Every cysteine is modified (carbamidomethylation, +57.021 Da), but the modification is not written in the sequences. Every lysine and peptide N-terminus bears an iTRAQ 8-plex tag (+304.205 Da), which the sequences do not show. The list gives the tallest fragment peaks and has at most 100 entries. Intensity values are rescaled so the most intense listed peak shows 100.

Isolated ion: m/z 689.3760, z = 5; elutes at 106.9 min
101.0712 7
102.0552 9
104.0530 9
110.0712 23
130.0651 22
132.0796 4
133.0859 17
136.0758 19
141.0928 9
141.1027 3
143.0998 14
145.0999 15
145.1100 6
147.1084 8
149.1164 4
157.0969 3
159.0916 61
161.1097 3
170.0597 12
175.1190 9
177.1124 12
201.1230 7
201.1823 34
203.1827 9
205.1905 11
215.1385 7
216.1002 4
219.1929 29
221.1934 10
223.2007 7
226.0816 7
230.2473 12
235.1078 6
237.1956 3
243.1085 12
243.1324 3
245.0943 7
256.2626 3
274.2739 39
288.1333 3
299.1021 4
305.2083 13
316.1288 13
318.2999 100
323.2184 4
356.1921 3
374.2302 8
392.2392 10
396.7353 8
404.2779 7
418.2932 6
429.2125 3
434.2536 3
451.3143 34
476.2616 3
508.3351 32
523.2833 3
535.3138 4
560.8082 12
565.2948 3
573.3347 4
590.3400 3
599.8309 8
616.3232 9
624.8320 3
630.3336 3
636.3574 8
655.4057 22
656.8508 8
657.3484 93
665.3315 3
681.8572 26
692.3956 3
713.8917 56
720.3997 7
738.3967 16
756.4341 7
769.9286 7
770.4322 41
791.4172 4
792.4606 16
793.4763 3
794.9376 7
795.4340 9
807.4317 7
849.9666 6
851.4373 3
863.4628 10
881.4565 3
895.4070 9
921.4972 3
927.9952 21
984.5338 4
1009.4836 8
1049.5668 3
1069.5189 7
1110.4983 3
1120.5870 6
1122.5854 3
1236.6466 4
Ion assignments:
101.0712: imm(Q)
102.0552: imm(E)
104.0530: imm(M)
110.0712: imm(H)
159.0916: imm(W)
215.1385: internal EL-CO
243.1085: internal NQ
243.1324: internal EL
288.1333: internal WE-CO
305.2083: tag ion
316.1288: internal WE
356.1921: internal LNQ
392.2392: b1
396.7353: y4++
429.2125: internal IWE
451.3143: y1
508.3351: y2
523.2833: b2
535.3138: b5++
560.8082: y7++
599.8309: b6++
616.3232: y8-NH3++
624.8320: y8++
655.4057: y3
657.3484: b7++
681.8572: y9++
713.8917: b8++
738.3967: y10++
770.4322: b9++
792.4606: y4
794.9376: y11++
795.4340: y11++ iso1
863.4628: b10++
921.4972: y5
927.9952: b11++
984.5338: b12++
1049.5668: y6
1120.5870: y7
Assignment: SMGGKEDLIWELLNQAQEHFGK
Match confidence: almost certain, 99%
Lower-ranked matches: none in contention
Monoisotopic mass: 3441.8483 Da | Explained intensity: 51% | Source protein: Serotransferrin (TF, P02787) | Protein positions: 274-295 | Taxon: Homo sapiens | Order not shown by the fragments: G3-K5

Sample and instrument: In terms of species, the sample is from Homo sapiens. Sample conditions: material: uterosacral ligament connective tissue. Digestion of the proteins employed trypsin. Acquired on Q Exactive.